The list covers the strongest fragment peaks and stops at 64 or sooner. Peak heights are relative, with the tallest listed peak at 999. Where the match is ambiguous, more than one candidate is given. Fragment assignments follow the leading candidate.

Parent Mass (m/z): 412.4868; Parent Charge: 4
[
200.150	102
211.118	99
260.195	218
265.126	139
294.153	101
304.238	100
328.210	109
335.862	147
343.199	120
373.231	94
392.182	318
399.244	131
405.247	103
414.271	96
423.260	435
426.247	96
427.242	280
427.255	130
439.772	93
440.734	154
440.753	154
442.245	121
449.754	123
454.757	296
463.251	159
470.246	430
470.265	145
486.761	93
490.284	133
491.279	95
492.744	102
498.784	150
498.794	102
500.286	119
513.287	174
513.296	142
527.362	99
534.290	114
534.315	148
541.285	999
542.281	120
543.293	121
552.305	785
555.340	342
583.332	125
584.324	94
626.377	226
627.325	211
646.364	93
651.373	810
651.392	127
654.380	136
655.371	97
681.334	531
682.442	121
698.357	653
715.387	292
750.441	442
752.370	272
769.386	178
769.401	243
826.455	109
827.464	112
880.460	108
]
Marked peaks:
| m/z | ion |
|---|---|
| 541.285 | b6 |
| 651.373 | y5 |
| 552.305 | y4 |
| 750.441 | y6 |
| 423.260 | y3 |
| 392.182 | int VEY |
| 427.242 | b5 |
| 752.370 | b8-NH3 |
| 769.401 | b8 |
| 260.195 | y2 |
| 513.287 | a6 |
| 463.251 | b13^3 |
| 440.734 | b9-NH3^2 |
| 498.784 | b10^2 |
| 343.199 | int DKV |
| 534.290 | y4-H2O |
| 880.460 | b9-NH3 |
| 439.772 | y7^2 |
Candidates, best first:
  AARAGNLDKVVEYLK	99%
Formula: C73H123N21O22
Calculated mass: 1645.9152 Da
Error: +1.8 ppm
Cleavages seen: 8 of 14
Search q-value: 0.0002
Source protein: Ankyrin-2 (Ank2, Q8C8R3)
Position in protein: 38-52
Order taken from the database: A1-G5, L7-D8, L14-K15

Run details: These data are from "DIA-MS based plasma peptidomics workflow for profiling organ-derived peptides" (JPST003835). The sample comes from Mus musculus. Experimental condition: material: cerebellum; extract: endogenous peptide extract. No protease was added before measurement. The instrument used was timsTOF HT.